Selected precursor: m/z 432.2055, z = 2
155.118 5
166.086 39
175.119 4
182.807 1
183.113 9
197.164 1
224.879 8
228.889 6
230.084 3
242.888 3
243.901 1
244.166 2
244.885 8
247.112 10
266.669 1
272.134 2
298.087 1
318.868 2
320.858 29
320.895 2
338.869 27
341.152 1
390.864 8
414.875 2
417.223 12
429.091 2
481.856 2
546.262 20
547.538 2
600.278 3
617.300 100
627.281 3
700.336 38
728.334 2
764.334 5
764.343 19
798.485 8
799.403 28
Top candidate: VM[+15.9949]AEQNR
Chance of being right: 0.99
Modified residues: oxidation on M2
Chemical formula: C33H58N12O13S
Precursor error: -0.3 ppm
Bond coverage: 5 of 6
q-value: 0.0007
Source protein: Keratin, type I cytoskeletal 19 (KRT19, P08727)
Protein positions: 258-264
Protein's organism: Homo sapiens
Neutral mass: 862.396 Da
Residues whose order the peaks leave open: Q5-N6
Interpreted peaks:
- 175.119: y1
- 417.223: y3
- 546.262: y4
- 617.300: y5
- 764.334: y6
- 247.112: b2
- 272.134: y2-NH3
- 600.278: y5-NH3
- 700.336: y6-CH4SO
- 183.113: b2-CH4SO

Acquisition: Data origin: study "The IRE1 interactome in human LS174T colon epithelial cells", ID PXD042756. Species of origin: Homo sapiens. Sample conditions: strain: LS174T; material: colon epithelial cell line. Protease used: trypsin. The peptides were measured on Q Exactive. Charge deconvolution was applied to those fragments whose charge was readable.